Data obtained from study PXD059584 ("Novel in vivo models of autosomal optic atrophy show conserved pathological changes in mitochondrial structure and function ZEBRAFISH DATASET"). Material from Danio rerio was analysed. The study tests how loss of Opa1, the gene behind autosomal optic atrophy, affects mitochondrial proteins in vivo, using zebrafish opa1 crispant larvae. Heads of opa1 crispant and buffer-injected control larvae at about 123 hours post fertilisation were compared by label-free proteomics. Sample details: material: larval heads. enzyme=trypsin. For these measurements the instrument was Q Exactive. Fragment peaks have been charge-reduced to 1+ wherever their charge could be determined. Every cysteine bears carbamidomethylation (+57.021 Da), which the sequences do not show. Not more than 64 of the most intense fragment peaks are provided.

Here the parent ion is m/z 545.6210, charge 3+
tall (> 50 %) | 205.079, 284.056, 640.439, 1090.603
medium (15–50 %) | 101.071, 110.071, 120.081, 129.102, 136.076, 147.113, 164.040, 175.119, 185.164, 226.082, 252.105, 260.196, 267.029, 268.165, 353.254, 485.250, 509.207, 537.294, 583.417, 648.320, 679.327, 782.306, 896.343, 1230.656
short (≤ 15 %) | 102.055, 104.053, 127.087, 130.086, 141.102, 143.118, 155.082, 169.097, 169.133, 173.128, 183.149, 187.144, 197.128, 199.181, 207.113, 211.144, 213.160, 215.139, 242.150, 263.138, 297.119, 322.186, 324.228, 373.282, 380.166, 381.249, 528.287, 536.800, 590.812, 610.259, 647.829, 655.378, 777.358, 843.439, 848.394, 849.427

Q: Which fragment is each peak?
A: 640.439 = y6, 110.071 = imm. H, 147.113 = y1, 129.102 = y1-H2O, 896.343 = b8, 101.071 = imm. Q, 268.165 = internal-GPL, 679.327 = b13-H2O²⁺, 583.417 = y5, 509.207 = b4, 252.105 = b2, 782.306 = b7, 260.196 = y2, 130.086 = y1-NH3, 102.055 = imm. E, 381.249 = internal-GPLI, 187.144 = y3²⁺, 297.119 = b5-NH3²⁺, 610.259 = b5, 373.282 = y3, 380.166 = b3, 324.228 = internal-PLI

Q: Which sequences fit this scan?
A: HNQETGDNVGPLIIK
Certainty: confident
Alternative assignments: none

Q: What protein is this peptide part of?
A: CDGSH iron sulfur domain 1 (cisd1, Q6PGY7), residues 89 to 103.

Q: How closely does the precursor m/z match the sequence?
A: The calculated m/z comes out at 545.6214, for an error of -0.7 ppm.

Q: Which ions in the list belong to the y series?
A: y1, y2, y3, y5 and y6.